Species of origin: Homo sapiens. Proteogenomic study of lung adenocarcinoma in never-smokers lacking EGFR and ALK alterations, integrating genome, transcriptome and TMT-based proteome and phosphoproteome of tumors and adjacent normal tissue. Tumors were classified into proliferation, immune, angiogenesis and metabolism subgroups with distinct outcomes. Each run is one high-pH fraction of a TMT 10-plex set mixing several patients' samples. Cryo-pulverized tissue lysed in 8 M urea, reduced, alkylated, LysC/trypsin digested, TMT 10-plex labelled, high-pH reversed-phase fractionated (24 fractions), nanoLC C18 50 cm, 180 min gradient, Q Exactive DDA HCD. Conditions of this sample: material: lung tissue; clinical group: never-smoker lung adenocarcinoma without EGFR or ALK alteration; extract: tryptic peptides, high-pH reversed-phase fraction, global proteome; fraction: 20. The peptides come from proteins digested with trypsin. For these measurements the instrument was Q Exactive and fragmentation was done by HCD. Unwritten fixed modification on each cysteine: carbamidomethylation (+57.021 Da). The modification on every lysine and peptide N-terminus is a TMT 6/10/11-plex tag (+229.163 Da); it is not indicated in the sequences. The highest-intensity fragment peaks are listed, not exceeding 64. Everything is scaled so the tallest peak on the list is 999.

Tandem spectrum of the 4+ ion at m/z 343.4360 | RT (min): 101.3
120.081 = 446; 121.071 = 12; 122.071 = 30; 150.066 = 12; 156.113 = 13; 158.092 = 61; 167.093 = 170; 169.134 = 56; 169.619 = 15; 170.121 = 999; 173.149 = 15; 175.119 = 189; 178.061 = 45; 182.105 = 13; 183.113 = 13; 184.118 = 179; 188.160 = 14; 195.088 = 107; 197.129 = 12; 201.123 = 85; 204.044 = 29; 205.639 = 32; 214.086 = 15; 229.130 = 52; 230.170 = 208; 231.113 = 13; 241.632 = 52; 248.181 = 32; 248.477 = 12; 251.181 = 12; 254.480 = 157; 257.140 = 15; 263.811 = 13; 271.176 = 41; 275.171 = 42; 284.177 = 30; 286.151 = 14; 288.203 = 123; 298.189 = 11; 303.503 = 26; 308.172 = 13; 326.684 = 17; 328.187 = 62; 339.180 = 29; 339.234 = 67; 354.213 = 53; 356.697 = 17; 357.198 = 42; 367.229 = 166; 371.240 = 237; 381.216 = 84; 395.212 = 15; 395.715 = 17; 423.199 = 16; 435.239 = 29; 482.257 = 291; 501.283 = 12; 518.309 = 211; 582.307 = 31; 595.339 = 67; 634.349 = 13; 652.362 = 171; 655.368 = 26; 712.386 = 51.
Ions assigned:
m/z 175.119: y1
m/z 288.203: y2
m/z 435.239: y3
m/z 582.307: y4
m/z 367.229: b1
m/z 184.118: b1^2
m/z 482.257: b2
m/z 241.632: b2^2
m/z 595.339: b3
m/z 652.362: b4
m/z 326.684: b4^2
m/z 395.212: b5^2
m/z 263.811: b5^3
m/z 158.092: y1-17
m/z 271.176: y2-17
m/z 371.240: y3-64
m/z 518.309: y4-64
m/z 655.368: y5-64
m/z 712.386: y6-64
m/z 634.349: b4-18
m/z 339.234: a1
m/z 339.180: p-17^4
m/z 308.172: LGH internal
m/z 423.199: DLGH internal
m/z 120.081: Imm-F
m/z 230.170: cleaved tag
Likeliest peptide: HDLGHFM(+15.99)LR
Estimated probability: 99%
Chemical formula: C58[13C]4H96N17[15N]O15S
Theoretical neutral mass: 1369.7128 Da
Precursor error: +1.5 ppm
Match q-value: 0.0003
Observed mass: 1369.715 Da